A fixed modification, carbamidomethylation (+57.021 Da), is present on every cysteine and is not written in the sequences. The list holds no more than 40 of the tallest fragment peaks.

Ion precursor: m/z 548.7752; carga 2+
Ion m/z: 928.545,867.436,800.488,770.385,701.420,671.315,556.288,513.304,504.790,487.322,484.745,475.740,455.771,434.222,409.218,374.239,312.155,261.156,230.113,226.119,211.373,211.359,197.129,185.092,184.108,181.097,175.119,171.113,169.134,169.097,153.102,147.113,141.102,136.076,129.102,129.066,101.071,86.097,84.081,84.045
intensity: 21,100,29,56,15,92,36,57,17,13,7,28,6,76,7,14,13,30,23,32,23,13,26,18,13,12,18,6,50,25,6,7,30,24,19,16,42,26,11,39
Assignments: y(1) at 175.119, y(3) at 409.218, y(4) at 556.288, y(5) at 671.315, y(6) at 770.385, y(7) at 867.436, y(7)²⁺ at 434.222, y(8)²⁺ at 484.745, b(2) at 129.066, b(3) at 230.113, y(8)-H2O²⁺ at 475.740, a(2) at 101.071, int PV-CO at 169.134, int PV at 197.129, int PVD at 312.155, Y immonium at 136.076
Sequence: GATPVDFAYR
Confidence in the match: 0.99
Modifications: none; Molecular formula: C50H73N13O15; Precursor mass error: +0.9 ppm; Matched intensity: 56%; Protein: Probable guanosine-3',5'-bis(diphosphate) 3'-pyrophosphohydrolase (spoT, P74007); Taxon: Synechocystis sp.; Measured neutral mass: 1095.536 Da
Likely co-fragmented peptide: APQVDVLINK [z=2] - y(1) at 147.113, b(2) at 169.097, y(2) at 261.156, y(3) at 374.239, y(4) at 487.322, y(6) at 701.420, y(7) at 800.488, y(8) at 928.545

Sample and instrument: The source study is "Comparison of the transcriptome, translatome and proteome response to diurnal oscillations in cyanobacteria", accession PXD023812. In terms of species, the sample is from Synechocystis sp. PCC 6803 substr. GT-I. The sample: strain: PCC 6803 substrain GT-I; material: cells; medium: BG-11; setting: turbidostat photobioreactor, artificial day-night light regime, 7% CO2. Digestion of the proteins employed trypsin. Spectra were acquired by HCD fragmentation; the instrument was Q Exactive HF.